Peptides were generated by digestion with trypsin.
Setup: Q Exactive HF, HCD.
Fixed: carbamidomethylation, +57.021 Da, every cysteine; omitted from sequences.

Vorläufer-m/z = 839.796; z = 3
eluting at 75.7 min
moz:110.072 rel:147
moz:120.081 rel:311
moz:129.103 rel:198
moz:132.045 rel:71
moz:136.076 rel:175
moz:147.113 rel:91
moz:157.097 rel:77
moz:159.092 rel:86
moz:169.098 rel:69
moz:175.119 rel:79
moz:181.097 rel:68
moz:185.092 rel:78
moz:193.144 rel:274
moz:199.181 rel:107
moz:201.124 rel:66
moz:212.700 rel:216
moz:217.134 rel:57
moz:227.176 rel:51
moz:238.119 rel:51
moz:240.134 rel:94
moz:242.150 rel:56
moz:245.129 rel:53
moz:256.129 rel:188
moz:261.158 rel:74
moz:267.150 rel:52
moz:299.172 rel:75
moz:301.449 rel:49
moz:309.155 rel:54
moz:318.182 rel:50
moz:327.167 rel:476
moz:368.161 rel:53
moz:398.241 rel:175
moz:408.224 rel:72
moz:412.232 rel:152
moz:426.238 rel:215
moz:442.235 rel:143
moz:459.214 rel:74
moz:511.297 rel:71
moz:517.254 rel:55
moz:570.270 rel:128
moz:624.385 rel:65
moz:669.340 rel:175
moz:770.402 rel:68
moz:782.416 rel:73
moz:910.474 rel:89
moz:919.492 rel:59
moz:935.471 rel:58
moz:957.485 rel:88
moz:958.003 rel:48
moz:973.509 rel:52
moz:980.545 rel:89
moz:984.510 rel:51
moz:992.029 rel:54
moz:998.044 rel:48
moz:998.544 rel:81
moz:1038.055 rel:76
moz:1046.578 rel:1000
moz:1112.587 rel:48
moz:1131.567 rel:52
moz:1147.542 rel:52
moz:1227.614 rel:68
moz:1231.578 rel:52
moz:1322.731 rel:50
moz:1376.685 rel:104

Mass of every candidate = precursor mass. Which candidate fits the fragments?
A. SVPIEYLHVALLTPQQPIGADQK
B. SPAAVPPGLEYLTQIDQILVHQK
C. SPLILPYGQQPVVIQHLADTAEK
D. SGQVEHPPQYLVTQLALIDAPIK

Choice B (SPAAVPPGLEYLTQIDQILVHQK). A count of matched b and y ions gives 2 for A, 13 for B, 2 for C and 1 for D.

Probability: 0.99
Labelled peaks:
- 110.072: immonium H
- 129.103: y1-H2O
- 136.076: immonium Y
- 147.113: y1
- 157.097: a2
- 169.098: int PA
- 185.092: b2
- 199.181: int IL-CO
- 227.176: int IL
- 238.119: b3-H2O
- 240.134: int PAA
- 242.150: int QI
- 256.129: b3
- 299.172: a4
- 309.155: b4-H2O
- 327.167: b4
- 398.241: a5
- 408.224: b5-H2O
- 412.232: y3
- 426.238: b5
- 511.297: y4
- 624.385: y5
- 919.492: b10
- 980.545: y8
- 998.044: y17 2+
- 998.544: y17 2+ 13C
- 1038.055: y18-NH3 2+
- 1046.578: y18 2+
- 1322.731: y11